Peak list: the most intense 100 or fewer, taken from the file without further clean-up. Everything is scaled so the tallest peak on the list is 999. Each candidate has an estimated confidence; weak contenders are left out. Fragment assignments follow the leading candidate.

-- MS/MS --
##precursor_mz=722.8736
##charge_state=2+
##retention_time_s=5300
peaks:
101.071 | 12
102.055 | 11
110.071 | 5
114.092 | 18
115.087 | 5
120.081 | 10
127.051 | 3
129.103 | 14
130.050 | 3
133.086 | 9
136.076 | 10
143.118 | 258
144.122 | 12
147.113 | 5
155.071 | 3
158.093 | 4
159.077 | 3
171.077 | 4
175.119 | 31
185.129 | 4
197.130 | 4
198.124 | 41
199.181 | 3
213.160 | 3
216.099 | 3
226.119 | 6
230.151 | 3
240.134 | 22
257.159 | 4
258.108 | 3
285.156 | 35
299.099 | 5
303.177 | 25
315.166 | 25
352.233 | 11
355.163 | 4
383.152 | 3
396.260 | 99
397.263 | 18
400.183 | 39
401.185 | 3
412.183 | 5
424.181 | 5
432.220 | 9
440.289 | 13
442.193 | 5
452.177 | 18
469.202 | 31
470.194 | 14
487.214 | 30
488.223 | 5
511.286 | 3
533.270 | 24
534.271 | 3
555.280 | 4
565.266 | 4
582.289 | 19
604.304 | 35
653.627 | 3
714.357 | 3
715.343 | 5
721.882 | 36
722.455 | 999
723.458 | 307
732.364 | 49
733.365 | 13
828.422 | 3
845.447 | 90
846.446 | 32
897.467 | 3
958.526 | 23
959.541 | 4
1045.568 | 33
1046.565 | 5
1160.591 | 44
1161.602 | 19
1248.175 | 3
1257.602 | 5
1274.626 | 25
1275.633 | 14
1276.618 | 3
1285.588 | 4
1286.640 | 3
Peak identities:
175.119 → y1
303.177 → y2
432.220 → y3
533.270 → y4
604.304 → y5
732.364 → y6
845.447 → y7
958.526 → y8
1045.568 → y9
1160.591 → y10
1274.626 → y11
285.156 → b2
400.183 → b3
487.214 → b4
158.093 → y1-NH3
715.343 → y6-NH3
828.422 → y7-NH3
1257.602 → y11-NH3
383.152 → b3-NH3
469.202 → b4-H2O
582.289 → b5-H2O
143.118 → a1
257.159 → a2
714.357 → parent-NH3 2+
258.108 → int(EQ)
101.071 → imm Q
102.055 → imm E
144.122 → a1 isotope
401.185 → b3 isotope
534.271 → y4 isotope
733.365 → y6 isotope
846.446 → y7 isotope
1046.565 → y9 isotope
1161.602 → y10 isotope
1275.633 → y11 isotope
Plausible peptides:
#1 (+57.02)-LNDSILQATEQR	0.85
PTMs: carbamidomethylation on the N-terminus
Elemental formula: C59H101N19O23
Matched intensity: 35%
Bond coverage: 11 of 11
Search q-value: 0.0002
From protein: Desmoplakin (DSP, P15924)
Protein positions: 1256-1267
Species: Homo sapiens
Neutral mass: 1443.733 Da
Order not fixed by the main ion series: none

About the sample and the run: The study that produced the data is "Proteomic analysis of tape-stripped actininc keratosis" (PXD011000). Material from Homo sapiens was analysed. Conditions of this sample: material: skin stratum corneum (tape strip); clinical group: normal skin. Digested with trypsin. Instrument = Q Exactive; fragmentation = HCD.